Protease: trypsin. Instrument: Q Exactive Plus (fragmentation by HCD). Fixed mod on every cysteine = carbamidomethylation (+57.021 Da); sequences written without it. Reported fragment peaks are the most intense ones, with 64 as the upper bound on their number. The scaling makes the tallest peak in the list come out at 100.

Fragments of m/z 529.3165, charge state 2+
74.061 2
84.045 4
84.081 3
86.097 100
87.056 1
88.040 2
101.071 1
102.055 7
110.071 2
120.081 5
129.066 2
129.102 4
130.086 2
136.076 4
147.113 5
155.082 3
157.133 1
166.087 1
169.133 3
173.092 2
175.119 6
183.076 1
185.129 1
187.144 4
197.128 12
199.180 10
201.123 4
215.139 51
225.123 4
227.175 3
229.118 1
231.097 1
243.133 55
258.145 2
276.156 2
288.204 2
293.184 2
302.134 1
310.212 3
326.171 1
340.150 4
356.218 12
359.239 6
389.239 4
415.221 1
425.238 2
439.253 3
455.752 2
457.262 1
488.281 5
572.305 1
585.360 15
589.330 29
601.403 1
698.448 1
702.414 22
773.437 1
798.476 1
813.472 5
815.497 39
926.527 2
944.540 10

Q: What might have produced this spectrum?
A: IELITEALR [very high]

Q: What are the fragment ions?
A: 175.119 (y(1)+), 288.204 (y(2)+), 359.239 (y(3)+), 488.281 (y(4)+), 589.330 (y(5)+), 702.414 (y(6)+), 815.497 (y(7)+), 944.540 (y(8)+), 243.133 (b(2)+), 356.218 (b(3)+), 572.305 (y(5)-NH3+), 798.476 (y(7)-NH3+), 926.527 (y(8)-H2O+), 225.123 (b(2)-H2O+), 215.139 (a(2)+), 157.133 (int(AL-CO)), 185.129 (int(AL)), 199.180 (int(LI-CO)), 227.175 (int(LI)), 231.097 (int(TE)), 302.134 (int(TEA)), 415.221 (int(ITEA)), 457.262 (int(ELIT)), 74.061 (imm T), 84.045 (imm E-H2O), 86.097 (imm L/I), 102.055 (imm E)
Further peaks fit a co-eluting peptide: EIDLPVLEK [z=2] - 147.113 (y(1)+), 276.156 (y(2)+), 389.239 (y(3)+), 585.360 (y(5)+), 698.448 (y(6)+), 813.472 (y(7)+)